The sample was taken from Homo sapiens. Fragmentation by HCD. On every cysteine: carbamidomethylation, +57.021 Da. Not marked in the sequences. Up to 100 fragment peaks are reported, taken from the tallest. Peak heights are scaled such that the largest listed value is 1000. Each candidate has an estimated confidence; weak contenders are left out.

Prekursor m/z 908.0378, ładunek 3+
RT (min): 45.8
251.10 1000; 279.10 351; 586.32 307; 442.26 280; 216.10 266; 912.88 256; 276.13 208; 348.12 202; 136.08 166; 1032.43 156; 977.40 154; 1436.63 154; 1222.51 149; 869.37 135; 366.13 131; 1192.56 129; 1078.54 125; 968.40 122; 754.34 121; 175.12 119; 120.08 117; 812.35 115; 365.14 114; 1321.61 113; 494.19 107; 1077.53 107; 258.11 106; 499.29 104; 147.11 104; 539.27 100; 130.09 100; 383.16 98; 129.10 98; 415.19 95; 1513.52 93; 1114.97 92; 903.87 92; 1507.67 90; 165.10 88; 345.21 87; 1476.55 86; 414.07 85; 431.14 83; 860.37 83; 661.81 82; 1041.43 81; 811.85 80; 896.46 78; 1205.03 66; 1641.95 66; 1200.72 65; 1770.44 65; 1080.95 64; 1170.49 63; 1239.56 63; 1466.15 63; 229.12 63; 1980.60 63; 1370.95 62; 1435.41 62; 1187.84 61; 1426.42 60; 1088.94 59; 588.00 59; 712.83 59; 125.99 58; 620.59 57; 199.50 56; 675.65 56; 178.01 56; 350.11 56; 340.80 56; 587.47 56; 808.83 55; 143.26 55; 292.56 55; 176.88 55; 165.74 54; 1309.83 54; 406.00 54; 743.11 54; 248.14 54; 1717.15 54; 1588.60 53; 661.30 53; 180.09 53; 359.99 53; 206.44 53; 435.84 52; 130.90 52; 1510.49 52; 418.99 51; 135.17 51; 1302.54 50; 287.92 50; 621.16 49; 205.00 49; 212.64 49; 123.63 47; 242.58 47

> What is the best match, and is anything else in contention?
DYSQFQESDDADEDYGRDSGPPTK (prob. 99%)

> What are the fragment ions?
120.08 = immonium F, 129.10 = y1-H2O, 130.09 = y1-NH3, 136.08 = immonium Y, 147.11 = y1, 216.10 = internal SQ, 248.14 = internal QF-CO, 251.10 = a2, 258.11 = internal QE, 276.13 = internal QF, 279.10 = b2, 345.21 = y3, 348.12 = b3-H2O, 366.13 = b3, 431.14 = internal DADE, 442.26 = y4, 494.19 = b4, 499.29 = y5, 539.27 = y10(2+), 586.32 = y6, 661.30 = y12(2+), 661.81 = y12(2+) 13C, 754.34 = y14(2+), 811.85 = y15(2+), 812.35 = y15(2+) 13C, 860.37 = y16-H2O(2+), 869.37 = y16(2+), 896.46 = y9-H2O, 903.87 = y17-H2O(2+), 912.88 = y17(2+), 968.40 = y18-H2O(2+), 977.40 = y18(2+), 1032.43 = y19-H2O(2+), 1041.43 = y19(2+), 1077.53 = y10, 1078.54 = y10 13C, 1114.97 = y20(2+), 1170.49 = y21-NH3(2+), 1192.56 = y11, 1222.51 = y22(2+), 1321.61 = y12, 1436.63 = y13, 1507.67 = y14, 1513.52 = b13-NH3

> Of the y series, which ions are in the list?
y1, y3, y4, y5, y6, y10, y11, y12, y13, y14, y15, y16, y17, y18, y19, y20 and y22.

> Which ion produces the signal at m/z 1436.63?
At m/z 1436.63 the ion is y13, which denotes the last 13 residues (DEDYGRDSGPPTK), charge 1+.